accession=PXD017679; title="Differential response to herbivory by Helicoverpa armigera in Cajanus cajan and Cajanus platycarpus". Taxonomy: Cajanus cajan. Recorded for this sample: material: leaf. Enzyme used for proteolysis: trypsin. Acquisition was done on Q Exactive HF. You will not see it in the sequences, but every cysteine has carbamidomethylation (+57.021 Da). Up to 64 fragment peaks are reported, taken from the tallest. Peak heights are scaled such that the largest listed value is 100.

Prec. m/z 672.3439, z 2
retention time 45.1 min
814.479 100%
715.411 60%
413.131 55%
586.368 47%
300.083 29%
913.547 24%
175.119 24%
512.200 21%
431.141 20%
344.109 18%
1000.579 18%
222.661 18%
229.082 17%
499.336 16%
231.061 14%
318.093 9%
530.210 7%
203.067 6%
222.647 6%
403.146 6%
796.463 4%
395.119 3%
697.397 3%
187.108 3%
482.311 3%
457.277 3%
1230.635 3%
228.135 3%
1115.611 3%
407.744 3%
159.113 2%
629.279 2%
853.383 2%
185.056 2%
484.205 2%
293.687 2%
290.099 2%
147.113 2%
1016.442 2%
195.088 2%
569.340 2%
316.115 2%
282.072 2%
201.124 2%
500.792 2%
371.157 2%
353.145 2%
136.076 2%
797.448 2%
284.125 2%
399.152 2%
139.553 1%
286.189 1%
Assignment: (+42.01)-ADDSVVESPVKR
Match confidence: confident
Not ruled out: nothing close
Elemental formula: C56H94N16O22
Error: +0.3 ppm
Matched intensity: 90%
Backbone bonds with an ion: 9 of 11
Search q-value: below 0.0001
Taxon: Cajanus cajan
Residues whose order the peaks leave open: P9-K11
Interpreted peaks: SV-CO internal at 159.11, y1+ at 175.12, DS-H2O internal at 185.06, SV internal at 187.11, DS internal at 203.07, b2+ at 229.08, DD internal at 231.06, y2-NH3+ at 286.19, DDS-H2O internal at 300.08, a3+ at 316.12, DDS internal at 318.09, b3+ at 344.11, a4+ at 403.15, y7++ at 407.74, b4-H2O+ at 413.13, b4+ at 431.14, y8++ at 457.28, y4-NH3+ at 482.31, y4+ at 499.34, y9++ at 500.79, b5-H2O+ at 512.20, b5+ at 530.21, y5-NH3+ at 569.34, y5+ at 586.37, b6+ at 629.28, y6-H2O+ at 697.40, y6+ at 715.41, y7-H2O+ at 796.46, y7-NH3+ at 797.45, y7+ at 814.48, y8+ at 913.55, y9+ at 1000.58, y10+ at 1115.61, y11+ at 1230.64